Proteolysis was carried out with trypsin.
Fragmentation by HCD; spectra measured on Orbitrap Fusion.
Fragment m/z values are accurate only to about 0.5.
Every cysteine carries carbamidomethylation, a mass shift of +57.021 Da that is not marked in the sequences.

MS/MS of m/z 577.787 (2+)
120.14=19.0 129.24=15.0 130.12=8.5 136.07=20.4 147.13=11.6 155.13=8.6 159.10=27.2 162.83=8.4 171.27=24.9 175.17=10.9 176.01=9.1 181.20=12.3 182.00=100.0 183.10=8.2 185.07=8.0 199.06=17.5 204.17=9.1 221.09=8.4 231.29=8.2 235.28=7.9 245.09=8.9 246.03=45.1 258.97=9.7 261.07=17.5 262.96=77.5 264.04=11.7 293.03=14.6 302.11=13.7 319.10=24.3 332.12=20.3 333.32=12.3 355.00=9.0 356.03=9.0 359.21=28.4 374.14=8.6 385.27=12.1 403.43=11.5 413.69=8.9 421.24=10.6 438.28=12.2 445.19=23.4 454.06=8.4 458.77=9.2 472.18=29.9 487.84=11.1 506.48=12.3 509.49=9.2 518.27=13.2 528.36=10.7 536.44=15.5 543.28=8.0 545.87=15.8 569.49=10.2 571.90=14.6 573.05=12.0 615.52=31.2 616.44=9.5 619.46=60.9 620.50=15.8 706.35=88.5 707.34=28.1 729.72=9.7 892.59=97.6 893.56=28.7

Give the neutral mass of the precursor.
A neutral mass of 1153.559 Da follows from (m/z − 1.00728) × 2.

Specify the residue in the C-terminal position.
Arginine, written R.

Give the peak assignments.
175.17 [y1 +R], 246.03 [y2 +A], 359.21 [y3 +I], 472.18 [y4 +L], 619.46 [y5 +F], 706.35 [y6 +S], 892.59 [y7 +W], 262.96 [b2 +DM[+15.9949]], 245.09 [b2-H2O], 235.28 [a2], 421.24 [a3], 120.14 [immonium F], 159.10 [immonium W], 620.50 [y5 iso1], 707.34 [y6 iso1], 893.56 [y7 iso1]

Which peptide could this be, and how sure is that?
DM[+15.9949]WSFLIAR
Est. probability: 99%
Also possible: nothing close

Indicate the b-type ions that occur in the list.
b2.

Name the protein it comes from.
Catalase (BK022_07855, A0A1S1P294), residues 180 to 188 (not unique: other genes encoding it, 2).